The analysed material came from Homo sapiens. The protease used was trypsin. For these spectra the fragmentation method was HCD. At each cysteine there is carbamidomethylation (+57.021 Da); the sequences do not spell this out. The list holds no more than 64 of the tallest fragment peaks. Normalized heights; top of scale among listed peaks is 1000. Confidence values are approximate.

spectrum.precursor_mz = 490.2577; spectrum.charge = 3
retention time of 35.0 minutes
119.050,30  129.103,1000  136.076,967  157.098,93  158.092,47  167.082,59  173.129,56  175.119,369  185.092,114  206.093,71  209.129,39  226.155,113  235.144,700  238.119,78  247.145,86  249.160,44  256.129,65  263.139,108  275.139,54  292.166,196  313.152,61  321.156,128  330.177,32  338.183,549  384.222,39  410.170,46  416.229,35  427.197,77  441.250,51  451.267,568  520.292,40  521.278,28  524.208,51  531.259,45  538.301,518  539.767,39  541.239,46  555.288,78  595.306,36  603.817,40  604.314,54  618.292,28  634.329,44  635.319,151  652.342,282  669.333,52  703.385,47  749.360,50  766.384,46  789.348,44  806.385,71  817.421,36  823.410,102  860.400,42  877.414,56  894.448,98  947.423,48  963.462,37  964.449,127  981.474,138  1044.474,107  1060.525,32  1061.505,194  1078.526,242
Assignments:
y1 +R: 175.119
y2 +Y: 338.183
y3 +L: 451.267
y4 +S: 538.301
y5 +N: 652.342
y6 +N: 766.384
y7 +G: 823.410
y8 +A: 894.448
y9 +S: 981.474
y10 +P: 1078.526
y10^2: 539.767
y11^2 +K: 603.817
b2 +VY: 263.139
b7: 703.385
b8 +N: 817.421
y1-NH3: 158.092
y2-NH3: 321.156
y4-H2O: 520.292
y4-NH3: 521.278
y5-H2O: 634.329
y5-NH3: 635.319
y6-NH3: 749.360
y7-NH3: 806.385
y8-NH3: 877.414
y9-H2O: 963.462
y9-NH3: 964.449
y10-H2O: 1060.525
y10-NH3: 1061.505
y10-NH3^2: 531.259
y11-NH3^2: 595.306
a2: 235.144
int PS-CO: 157.098
int PS-H2O: 167.082
int PS: 185.092
int KP: 226.155
int PSA-H2O: 238.119
int PSA: 256.129
int YK: 292.166
int PSAG: 313.152
int KPSA: 384.222
int PSAGN: 427.197
int PSAGNN: 541.239
imm Y: 136.076
y11^2 isotope: 604.314
Ranked matches:
1) VYKPSAGNNSLYR | confident
Matched intensity: 78% | Bonds covered: 11 of 12 | Species: Homo sapiens | Neutral mass: 1467.751 Da | Stretches of unproven order: V1-Y2